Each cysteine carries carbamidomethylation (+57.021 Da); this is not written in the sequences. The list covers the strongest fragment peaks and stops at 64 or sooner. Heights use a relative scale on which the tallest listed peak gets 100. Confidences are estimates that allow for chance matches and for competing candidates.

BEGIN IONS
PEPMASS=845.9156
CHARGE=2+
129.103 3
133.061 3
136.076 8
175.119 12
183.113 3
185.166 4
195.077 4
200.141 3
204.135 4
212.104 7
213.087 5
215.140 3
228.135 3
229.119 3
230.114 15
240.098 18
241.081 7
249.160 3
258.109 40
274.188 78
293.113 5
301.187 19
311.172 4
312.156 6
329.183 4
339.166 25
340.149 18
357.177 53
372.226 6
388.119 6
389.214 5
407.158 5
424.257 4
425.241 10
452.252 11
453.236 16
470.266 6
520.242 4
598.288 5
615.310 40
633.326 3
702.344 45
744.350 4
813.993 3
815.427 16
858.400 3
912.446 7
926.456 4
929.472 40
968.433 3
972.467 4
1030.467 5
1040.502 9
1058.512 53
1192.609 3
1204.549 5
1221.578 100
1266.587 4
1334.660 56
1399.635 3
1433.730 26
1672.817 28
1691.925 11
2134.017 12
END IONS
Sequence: QEVIYENLSPEDVR (0.99)
Chemical formula: C73H115N19O27
Share of listed intensity explained: 82%
Residues whose order the peaks leave open: Q1-E2, P10-E11
Peaks accounted for:
| m/z | ion |
|---|---|
| 136.076 | immonium Y |
| 175.119 | y_1 |
| 200.141 | int(NL-CO) |
| 228.135 | int(NL) |
| 229.119 | int(EV) |
| 230.114 | a_2 |
| 240.098 | b_2-H2O |
| 241.081 | b_2-NH3 |
| 258.109 | b_2 |
| 274.188 | y_2 |
| 293.113 | int(YE) |
| 329.183 | a_3 |
| 339.166 | b_3-H2O |
| 340.149 | b_3-NH3 |
| 357.177 | b_3 |
| 389.214 | y_3 |
| 407.158 | int(YEN) |
| 452.252 | b_4-H2O |
| 453.236 | b_4-NH3 |
| 470.266 | b_4 |
| 520.242 | int(IYEN) |
| 598.288 | y_5-NH3 |
| 615.310 | y_5 |
| 633.326 | b_5 |
| 702.344 | y_6 |
| 744.350 | b_6-H2O |
| 815.427 | y_7 |
| 858.400 | b_7-H2O |
| 912.446 | y_8-NH3 |
| 929.472 | y_8 |
| 972.467 | b_8-NH3 |
| 1040.502 | y_9-H2O |
| 1058.512 | y_9 |
| 1204.549 | y_10-NH3 |
| 1221.578 | y_10 |
| 1334.660 | y_11 |
| 1399.635 | b_12-H2O |
| 1433.730 | y_12 |

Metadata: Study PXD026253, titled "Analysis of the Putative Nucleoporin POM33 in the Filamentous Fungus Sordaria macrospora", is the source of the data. This one is from Sordaria macrospora. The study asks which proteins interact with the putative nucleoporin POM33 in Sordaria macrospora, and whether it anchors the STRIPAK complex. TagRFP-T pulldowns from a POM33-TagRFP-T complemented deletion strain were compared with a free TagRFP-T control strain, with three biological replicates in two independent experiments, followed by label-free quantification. The sample: material: mycelium; medium: biomalt maize medium (BMM), liquid; time: 3 days growth; extract: anti-TagRFP-T pulldown, in-gel tryptic digest. Cleaved with trypsin. What were the spectra measured on? Q Exactive HF. Peaks come from MaxQuant's processed lists, in which most multiply charged fragments are given as 1+.